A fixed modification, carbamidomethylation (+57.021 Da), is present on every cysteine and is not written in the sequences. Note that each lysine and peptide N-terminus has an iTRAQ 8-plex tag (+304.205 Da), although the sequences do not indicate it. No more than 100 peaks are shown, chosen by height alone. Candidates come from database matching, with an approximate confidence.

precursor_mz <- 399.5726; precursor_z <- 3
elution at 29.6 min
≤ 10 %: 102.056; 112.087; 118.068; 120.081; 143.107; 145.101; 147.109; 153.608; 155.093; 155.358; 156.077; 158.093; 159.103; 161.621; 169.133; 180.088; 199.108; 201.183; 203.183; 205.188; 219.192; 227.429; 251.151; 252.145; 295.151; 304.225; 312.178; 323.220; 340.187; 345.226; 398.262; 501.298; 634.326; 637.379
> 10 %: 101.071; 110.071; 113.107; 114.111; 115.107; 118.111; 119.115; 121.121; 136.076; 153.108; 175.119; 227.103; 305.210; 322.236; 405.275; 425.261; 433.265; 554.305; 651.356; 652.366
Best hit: QLPELHR (prob. 0.99)
PTMs: only the fixed ones; Explained intensity: 58%; Cleavages seen: 5 of 6; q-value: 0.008; Residues whose order the peaks leave open: Q1-L2
Matched peaks: 101.071 immonium Q, 102.056 immonium E, 110.071 immonium H, 112.087 immonium R-17, 113.107 tag reporter, 114.111 tag reporter, 115.107 tag reporter, 118.111 tag reporter, 119.115 tag reporter, 121.121 tag reporter, 158.093 y1-17, 175.119 y1, 199.108 int(PE-28), 227.103 int(PE), 251.151 int(LH), 295.151 y2-17, 305.210 tag ion, 312.178 y2, 340.187 int(LPE), 405.275 a1, 425.261 y3, 554.305 y4, 634.326 y5-17, 651.356 y5, 652.366 y5 iso1

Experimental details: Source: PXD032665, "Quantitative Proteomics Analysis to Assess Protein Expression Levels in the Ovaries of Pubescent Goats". The sample was prepared from Capra hircus. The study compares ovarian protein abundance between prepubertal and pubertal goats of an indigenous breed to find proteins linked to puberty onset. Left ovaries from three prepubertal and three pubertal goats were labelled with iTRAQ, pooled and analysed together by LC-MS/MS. Sample conditions: strain: Anhui white goat; material: ovary; itraq mix: prepubertal and pubertal ovaries. For digestion, trypsin was used. MS used: Q Exactive HF.